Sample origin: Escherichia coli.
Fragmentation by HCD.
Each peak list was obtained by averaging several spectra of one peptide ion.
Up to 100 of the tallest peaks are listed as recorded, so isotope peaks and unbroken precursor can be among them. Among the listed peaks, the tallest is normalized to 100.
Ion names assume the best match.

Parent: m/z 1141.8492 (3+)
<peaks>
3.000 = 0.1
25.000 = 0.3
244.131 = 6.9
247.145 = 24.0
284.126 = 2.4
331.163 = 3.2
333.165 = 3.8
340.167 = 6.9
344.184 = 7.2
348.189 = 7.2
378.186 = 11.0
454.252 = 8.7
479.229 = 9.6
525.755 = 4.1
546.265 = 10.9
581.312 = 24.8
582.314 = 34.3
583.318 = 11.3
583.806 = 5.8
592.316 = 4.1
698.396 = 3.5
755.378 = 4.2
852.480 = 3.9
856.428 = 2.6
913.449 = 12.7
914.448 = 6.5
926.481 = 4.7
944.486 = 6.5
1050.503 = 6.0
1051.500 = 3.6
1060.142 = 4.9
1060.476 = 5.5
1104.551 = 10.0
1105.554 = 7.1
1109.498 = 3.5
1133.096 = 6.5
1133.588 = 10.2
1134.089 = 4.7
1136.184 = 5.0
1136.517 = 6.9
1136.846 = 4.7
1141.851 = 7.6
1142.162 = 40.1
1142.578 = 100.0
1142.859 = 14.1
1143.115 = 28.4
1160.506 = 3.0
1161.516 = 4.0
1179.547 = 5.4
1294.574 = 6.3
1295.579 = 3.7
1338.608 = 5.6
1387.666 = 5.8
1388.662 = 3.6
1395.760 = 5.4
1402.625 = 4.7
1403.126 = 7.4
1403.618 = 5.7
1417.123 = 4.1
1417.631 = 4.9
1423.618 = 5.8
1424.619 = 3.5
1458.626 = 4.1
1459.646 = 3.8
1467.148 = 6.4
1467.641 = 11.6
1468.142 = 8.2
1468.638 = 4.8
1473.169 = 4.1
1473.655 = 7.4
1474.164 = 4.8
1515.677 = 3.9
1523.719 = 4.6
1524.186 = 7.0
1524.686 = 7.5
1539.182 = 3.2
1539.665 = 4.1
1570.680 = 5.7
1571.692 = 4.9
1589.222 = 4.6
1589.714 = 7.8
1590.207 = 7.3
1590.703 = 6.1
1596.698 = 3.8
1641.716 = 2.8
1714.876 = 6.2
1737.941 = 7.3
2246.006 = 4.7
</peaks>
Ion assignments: 247.145 b2 | 284.126 int(PGE) | 331.163 y3-17 | 348.189 y3 | 378.186 b3 | 479.229 y4 | 525.755 y9^2 | 592.316 y5 | 755.378 y6 | 856.428 y7 | 913.449 y8 | 914.448 y8+i | 1050.503 y9 | 1051.500 y9+i | 1104.551 b9 | 1105.554 b9+i | 1136.184 prec-17^3 | 1136.517 prec-17^3+i | 1136.846 prec-17^3+2i | 1141.851 prec^3 | 1160.506 y20^2 | 1179.547 y10 | 1294.574 y11 | 1295.579 y11+i | 1387.666 b12 | 1388.662 b12+i | 1402.625 y24^2 | 1403.126 y24^2+i | 1403.618 y24^2+2i | 1423.618 y12 | 1424.619 y12+i | 1458.626 y25-17^2 | 1467.148 y25^2 | 1467.641 y25^2+i | 1468.142 y25^2+2i | 1468.638 y25^2+3i | 1473.169 b25^2 | 1473.655 b25^2+i | 1474.164 b25^2+2i | 1570.680 y13 | 1571.692 y13+i | 1589.222 y27^2 | 1589.714 y27^2+i | 1590.207 y27^2+2i | 1590.703 y27^2+3i | 1641.716 y14
Top candidate: VFMIEEAQRPGEYMTAFEDEHGTYIMNSK 99%
PTMs: none | Chemical formula: C150H223N37O49S3 | Theoretical neutral mass: 3422.5257 Da | Cleavages seen: 18 of 28 | Protein match: tRNA hydroxylation protein P (trhP, P76403) | Residues: 239-267 | Species: Escherichia coli | Residues whose order the peaks leave open: V1-F2, E6-R9, P10-E12, Y13-T15, N27-K29